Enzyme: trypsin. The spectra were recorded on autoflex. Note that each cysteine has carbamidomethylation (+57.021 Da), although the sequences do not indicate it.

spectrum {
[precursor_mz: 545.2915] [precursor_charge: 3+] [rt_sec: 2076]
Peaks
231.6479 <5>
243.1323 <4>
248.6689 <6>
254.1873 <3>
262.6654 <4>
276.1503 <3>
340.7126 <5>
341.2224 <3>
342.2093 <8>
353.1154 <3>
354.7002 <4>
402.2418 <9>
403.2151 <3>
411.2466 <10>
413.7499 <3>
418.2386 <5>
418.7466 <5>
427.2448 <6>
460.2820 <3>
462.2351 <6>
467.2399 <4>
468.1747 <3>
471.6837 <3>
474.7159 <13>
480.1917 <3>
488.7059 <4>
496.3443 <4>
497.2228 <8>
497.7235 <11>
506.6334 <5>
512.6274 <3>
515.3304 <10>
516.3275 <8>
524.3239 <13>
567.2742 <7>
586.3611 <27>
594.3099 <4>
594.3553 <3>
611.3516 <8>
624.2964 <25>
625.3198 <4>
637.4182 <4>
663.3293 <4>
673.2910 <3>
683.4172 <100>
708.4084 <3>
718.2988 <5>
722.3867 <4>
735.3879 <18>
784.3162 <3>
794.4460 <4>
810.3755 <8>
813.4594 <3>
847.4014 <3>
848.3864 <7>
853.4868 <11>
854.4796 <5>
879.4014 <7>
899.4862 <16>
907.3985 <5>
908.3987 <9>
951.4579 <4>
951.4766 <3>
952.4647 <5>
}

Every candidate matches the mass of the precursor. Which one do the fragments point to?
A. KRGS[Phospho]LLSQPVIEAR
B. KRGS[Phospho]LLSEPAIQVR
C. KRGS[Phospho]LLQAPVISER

Option B: KRGS[Phospho]LLSEPAIQVR. Count of matched b and y ions: 2 for A, 8 for B and 2 for C.

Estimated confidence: 99%
Assigned peaks:
b5-H3PO4++	262.67
y6++	342.21
y3+	402.24
b4-H3PO4+	411.25
b8-H3PO4++	427.24
prec-H3PO4+++	512.63
y4+	515.33
b5-H3PO4+	524.32
y5+	586.36
b6-H3PO4+	637.42
y6+	683.42
b6+	735.39
y7-H2O+	794.45
b8-H3PO4+	853.49
y8+	899.49
b8+	951.46